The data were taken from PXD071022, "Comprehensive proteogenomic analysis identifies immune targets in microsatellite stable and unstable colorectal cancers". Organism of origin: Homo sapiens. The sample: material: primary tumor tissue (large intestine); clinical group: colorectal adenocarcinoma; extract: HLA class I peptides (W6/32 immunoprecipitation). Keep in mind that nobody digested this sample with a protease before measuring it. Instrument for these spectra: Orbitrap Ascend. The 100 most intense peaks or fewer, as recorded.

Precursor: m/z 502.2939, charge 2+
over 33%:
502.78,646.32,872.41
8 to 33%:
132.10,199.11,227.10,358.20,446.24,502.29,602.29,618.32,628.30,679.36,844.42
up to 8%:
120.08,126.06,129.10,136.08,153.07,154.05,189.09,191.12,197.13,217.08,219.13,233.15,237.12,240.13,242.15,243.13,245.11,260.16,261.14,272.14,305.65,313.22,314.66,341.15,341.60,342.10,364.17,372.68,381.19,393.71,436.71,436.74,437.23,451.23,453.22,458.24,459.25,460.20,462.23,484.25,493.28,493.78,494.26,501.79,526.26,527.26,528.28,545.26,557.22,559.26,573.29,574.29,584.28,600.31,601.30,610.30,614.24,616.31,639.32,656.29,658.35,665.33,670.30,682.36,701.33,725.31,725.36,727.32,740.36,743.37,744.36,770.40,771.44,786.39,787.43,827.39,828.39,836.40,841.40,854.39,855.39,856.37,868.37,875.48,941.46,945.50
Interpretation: KENASKLTL (fair); else KEKGQSLLT (speculative)
The evidence is split between these peptides.
Fragment ions under the best match:
y1	132.10
y2	233.15
b2-H2O	240.13
b8++	436.74
prec-H2O++	493.28
prec-NH3++	493.78
prec++	502.29
b6	658.35
b7	771.44
y8	875.48